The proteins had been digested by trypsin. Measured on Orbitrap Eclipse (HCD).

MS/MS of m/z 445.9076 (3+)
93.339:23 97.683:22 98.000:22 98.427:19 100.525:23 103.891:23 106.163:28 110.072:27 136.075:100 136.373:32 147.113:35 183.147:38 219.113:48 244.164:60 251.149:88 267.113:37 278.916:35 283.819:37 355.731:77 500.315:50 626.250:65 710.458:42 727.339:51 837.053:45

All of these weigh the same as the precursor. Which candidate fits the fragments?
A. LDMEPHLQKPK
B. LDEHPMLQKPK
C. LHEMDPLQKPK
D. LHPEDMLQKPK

C fits best. Matches among the b and y ions: 3 for A, 3 for B, 7 for C and 4 for D.

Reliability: 99%
Interpreted peaks: {"Imm-H": 110.072, "y1": 147.113, "y2": 244.164, "b2": 251.149, "y6(2+)": 355.731, "y4": 500.315, "b5": 626.250, "y6": 710.458}